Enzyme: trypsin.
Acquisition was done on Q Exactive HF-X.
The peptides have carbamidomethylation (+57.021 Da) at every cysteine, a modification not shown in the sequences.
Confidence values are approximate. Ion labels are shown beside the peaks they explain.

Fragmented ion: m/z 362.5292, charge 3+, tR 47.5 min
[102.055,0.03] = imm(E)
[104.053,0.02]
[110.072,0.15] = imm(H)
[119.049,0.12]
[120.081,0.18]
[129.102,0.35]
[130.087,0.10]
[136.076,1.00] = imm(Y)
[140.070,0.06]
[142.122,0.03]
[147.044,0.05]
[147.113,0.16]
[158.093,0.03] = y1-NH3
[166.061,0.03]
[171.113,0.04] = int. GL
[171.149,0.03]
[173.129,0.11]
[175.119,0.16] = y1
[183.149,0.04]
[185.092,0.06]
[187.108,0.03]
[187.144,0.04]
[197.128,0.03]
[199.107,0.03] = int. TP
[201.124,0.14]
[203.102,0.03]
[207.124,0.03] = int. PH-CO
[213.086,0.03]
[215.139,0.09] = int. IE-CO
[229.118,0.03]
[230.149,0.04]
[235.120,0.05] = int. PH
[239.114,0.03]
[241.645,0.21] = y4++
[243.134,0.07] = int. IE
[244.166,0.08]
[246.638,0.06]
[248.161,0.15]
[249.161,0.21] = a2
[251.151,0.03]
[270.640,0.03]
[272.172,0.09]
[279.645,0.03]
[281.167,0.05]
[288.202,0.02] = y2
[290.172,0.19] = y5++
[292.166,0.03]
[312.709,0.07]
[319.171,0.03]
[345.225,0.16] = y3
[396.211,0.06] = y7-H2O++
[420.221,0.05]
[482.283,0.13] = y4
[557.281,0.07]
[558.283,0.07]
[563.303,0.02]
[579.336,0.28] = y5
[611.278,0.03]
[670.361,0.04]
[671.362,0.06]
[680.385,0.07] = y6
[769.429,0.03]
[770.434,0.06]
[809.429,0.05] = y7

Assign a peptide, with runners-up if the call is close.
{"YIETPHGLR": 0.99}

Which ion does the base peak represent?
m/z 136.076 is assigned as imm(Y), that is, the immonium ion of tyrosine.

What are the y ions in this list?
y1, y2, y3, y4, y5, y6 and y7.

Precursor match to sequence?
Taking 362.5295 as the calculated m/z, the error equals -0.7 ppm.